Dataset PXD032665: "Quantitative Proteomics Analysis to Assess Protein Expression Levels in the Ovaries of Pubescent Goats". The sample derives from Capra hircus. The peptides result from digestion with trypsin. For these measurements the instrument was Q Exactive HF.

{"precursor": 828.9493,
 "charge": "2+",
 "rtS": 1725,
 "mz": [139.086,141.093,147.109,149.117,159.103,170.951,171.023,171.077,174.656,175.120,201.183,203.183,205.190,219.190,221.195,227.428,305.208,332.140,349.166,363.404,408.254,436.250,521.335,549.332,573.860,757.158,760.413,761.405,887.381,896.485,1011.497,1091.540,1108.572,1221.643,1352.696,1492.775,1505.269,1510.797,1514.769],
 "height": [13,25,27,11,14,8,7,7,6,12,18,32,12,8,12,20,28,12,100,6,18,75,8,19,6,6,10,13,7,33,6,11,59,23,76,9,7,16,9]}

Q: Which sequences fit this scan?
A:
* (+304.21)-MLPDK(+304.21)DC(+71.04)R | 90%

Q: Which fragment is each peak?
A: 175.12 y1; 305.21 intact tag; 332.14 y2-17; 349.17 y2; 408.25 a1; 436.25 b1; 521.34 a2; 549.33 b2; 760.41 int(PDK(+304.21)D); 761.41 b4; 896.49 y4; 1011.50 y5; 1091.54 y6-17; 1108.57 y6; 1221.64 y7

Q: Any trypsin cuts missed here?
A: Yes; the enzyme missed 1, after K5.

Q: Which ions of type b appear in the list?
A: b1, b2 and b4.